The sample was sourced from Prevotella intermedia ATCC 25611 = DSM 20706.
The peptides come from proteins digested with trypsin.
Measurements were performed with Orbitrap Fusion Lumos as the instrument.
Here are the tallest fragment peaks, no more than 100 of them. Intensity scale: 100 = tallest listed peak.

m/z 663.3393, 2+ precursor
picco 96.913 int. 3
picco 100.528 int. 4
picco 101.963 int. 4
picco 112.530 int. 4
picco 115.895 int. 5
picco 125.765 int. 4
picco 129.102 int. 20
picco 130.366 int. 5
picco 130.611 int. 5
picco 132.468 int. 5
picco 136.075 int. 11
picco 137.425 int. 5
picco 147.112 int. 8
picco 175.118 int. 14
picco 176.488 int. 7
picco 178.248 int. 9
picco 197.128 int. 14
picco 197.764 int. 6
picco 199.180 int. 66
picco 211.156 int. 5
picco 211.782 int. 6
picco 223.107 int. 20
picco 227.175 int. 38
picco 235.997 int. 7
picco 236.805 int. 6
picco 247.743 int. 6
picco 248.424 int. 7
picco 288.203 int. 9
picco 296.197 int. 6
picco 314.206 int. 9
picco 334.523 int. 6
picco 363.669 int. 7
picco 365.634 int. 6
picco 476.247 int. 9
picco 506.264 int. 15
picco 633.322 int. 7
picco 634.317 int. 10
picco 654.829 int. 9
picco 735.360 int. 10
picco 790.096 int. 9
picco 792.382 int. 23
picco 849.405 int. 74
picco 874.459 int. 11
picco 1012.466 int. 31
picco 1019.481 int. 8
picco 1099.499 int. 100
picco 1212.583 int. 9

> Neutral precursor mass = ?
(m/z − 1.00728) × 2 = 1324.664 Da.

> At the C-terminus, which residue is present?
It is arginine (R).

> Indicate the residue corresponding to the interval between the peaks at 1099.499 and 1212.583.
Subtraction gives 113.084, which matches the residue mass of leucine or isoleucine (L/I) (113.084).

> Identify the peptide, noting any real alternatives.
ILSYGGTTGTAER [99%]

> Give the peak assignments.
175.118 (y1 +R), 476.247 (y4 +TAE), 634.317 (y6 +TG), 735.360 (y7 +T), 792.382 (y8 +G), 849.405 (y9 +G), 1012.466 (y10 +Y), 1099.499 (y11 +S), 1212.583 (y12 +L), 227.175 (b2 +IL), 314.206 (b3 +S), 296.197 (b3-H2O), 199.180 (a2), 654.829 (precursor-NH3²⁺), 136.075 (imm. Y)

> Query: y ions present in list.
y1, y4, y6, y7, y8, y9, y10, y11 and y12.

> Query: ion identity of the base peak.
m/z 1099.499 corresponds to y11, i.e. the last 11 residues (SYGGTTGTAER), charge 1+.

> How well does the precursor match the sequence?
The mass error is +1.3 ppm, as the calculated m/z is 663.3384.

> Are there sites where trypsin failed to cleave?
No missed cleavages.